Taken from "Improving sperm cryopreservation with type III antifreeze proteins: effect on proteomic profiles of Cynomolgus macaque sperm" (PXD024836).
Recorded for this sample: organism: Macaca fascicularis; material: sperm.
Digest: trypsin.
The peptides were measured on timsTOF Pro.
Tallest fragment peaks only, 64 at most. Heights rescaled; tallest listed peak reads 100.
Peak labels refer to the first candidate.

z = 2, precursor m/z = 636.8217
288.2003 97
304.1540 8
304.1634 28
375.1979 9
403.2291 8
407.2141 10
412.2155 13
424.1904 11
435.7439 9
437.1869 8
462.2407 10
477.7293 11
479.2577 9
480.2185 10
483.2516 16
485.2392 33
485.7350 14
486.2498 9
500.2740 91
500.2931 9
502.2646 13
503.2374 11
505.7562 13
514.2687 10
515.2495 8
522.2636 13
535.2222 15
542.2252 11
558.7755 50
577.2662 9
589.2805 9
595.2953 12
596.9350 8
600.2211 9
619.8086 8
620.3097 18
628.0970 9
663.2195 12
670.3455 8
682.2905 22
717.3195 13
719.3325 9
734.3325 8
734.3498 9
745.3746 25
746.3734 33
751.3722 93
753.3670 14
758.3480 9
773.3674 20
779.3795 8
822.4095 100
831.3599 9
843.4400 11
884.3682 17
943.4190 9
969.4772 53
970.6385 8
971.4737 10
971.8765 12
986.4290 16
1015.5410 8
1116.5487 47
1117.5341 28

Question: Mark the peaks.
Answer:
mz,ion
288.2003,y2 +LR
403.2291,y3 +D
500.2740,y4 +P
751.3722,y6 +NH
822.4095,y7 +A
969.4772,y8 +F
485.2392,y8^2
1116.5487,y9 +F
558.7755,y9^2
304.1634,b3 +GVF
522.2636,b5 +FA
773.3674,b7 +NH
483.2516,y4-NH3
620.3097,y5-NH3
734.3498,y6-NH3
480.2185,int(FFAN)

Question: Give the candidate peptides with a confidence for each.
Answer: GVFFANHPDLR
Assignment confidence: 0.99

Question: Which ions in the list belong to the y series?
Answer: y2, y3, y4, y6, y7, y8 and y9.

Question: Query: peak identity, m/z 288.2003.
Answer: Peak at m/z 288.2003, assigned y2: the last 2 residues (LR), charge 1+.